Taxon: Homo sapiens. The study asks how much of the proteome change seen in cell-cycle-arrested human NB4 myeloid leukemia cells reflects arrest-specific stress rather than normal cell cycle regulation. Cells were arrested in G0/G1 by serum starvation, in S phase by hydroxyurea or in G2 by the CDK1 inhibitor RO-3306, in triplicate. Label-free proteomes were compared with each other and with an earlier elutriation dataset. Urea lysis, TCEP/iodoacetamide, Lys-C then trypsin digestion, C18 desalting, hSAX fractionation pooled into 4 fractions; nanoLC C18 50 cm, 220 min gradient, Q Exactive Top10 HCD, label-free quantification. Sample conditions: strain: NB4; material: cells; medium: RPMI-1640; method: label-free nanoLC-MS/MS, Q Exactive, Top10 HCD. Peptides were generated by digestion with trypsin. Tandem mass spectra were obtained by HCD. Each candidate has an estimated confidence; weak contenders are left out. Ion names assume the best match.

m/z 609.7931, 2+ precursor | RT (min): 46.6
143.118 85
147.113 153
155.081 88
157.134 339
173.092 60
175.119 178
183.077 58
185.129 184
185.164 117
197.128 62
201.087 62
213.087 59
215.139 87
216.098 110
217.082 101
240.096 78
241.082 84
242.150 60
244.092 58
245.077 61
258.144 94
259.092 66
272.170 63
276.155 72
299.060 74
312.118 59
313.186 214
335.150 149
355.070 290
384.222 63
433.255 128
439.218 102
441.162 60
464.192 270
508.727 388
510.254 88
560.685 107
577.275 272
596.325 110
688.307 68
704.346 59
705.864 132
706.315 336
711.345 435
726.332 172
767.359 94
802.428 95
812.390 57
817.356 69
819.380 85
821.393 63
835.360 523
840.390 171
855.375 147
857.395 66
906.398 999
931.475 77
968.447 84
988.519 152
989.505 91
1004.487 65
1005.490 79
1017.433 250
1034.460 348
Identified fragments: [(175.119, "y1"), (335.150, "y2"), (464.192, "y3"), (577.275, "y4"), (706.315, "y5"), (835.360, "y6"), (906.398, "y7"), (1034.460, "y8"), (185.129, "b2"), (313.186, "b3"), (384.222, "b4"), (688.307, "y5-H2O"), (817.356, "y6-H2O"), (1017.433, "y8-NH3"), (508.727, "y8-H2O++"), (157.134, "a2"), (173.092, "int(AQ[Deamidated]-CO)"), (201.087, "int(AQ[Deamidated])"), (241.082, "int(Q[Deamidated]E-H2O)"), (242.150, "int(LQ)"), (259.092, "int(Q[Deamidated]E)")]
Peptide matches:
#1 ALQAQ[Deamidated]EIEC[Carbamidomethyl]R, 99%
Monoisotopic mass: 1217.5710 Da; Explained intensity: 53%; Measured neutral mass: 1217.572 Da; Residues the ladder does not order: A1-L2